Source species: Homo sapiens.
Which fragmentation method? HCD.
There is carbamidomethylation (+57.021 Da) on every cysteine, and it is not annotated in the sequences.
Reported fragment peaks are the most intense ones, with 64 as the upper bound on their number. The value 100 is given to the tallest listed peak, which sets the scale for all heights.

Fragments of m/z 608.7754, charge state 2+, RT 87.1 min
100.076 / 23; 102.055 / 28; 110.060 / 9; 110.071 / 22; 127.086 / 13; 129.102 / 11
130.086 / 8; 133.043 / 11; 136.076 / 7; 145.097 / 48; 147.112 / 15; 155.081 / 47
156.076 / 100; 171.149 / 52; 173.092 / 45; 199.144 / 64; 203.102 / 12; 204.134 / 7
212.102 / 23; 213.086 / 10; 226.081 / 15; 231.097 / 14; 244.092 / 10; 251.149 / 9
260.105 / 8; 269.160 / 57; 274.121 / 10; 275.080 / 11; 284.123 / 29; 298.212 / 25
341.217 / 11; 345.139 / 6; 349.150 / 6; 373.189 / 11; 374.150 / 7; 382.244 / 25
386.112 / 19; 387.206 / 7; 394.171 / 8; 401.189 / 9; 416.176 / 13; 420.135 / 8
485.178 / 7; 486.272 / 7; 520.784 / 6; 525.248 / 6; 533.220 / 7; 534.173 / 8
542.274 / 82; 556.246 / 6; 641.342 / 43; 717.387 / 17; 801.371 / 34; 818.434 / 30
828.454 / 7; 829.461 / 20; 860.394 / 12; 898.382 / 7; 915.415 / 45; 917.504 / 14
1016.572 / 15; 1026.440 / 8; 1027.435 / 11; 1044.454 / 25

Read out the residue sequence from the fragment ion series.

The precursor m/z of 608.7754 at charge 2+ translates to a neutral mass of 1215.536 Da.

Series: y; read from: C-terminus; start: water plus a proton (19.018):
y1 156.076: +137.058 = H
y2 269.160: +113.084 = L/I
y3 382.244: +113.084 = L/I
y4 542.274: +160.030 = C(+57.02)
y5 641.342: +99.068 = V
y6 801.371: +160.029 = C(+57.02)
y7 915.415: +114.044 = N
y8 1044.454: +129.039 = E
End of the y ladder to MH+: 172.09 = a gap that could be A + T

In the b series, reading runs from the N-terminus and begins at a proton (1.007):
b2 173.092: +172.085 = a gap that could be A + T
b4 416.176: +243.084 = a gap that could be D + Q, or E + N, or G + W

Reading, N- to C-terminus: [gap 172.085]ENCVCLLH (unresolved stretches are given as masses). I and L are not distinguished.

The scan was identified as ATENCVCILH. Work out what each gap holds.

- AT: calculated 172.085, observed 172.085
The whole peptide comes to 1215.538 Da, against 1215.536 measured.

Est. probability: 99%
Peak assignments: 156.076 y1+, 269.160 y2+, 382.244 y3+, 542.274 y4+, 641.342 y5+, 801.371 y6+, 401.189 y6++, 915.415 y7+, 1044.454 y8+, 173.092 b2+, 416.176 b4+, 251.149 y2-H2O+, 898.382 y7-NH3+, 1026.440 y8-H2O+, 1027.435 y8-NH3+, 155.081 b2-H2O+, 284.123 b3-H2O+, 145.097 a2+, 203.102 TE-CO internal, 213.086 TE-H2O internal, 226.081 EN-H2O internal, 231.097 TE internal, 244.092 EN internal, 260.105 CV internal, 274.121 CI internal, 275.080 NC internal, 345.139 TEN internal, 373.189 VCI internal, 374.150 NCV internal, 387.206 CIL internal, 420.135 CVC internal, 486.272 VCIL internal, 533.220 CVCI internal, 102.055 Imm-E, 110.071 Imm-H, 133.043 Imm-C(cam)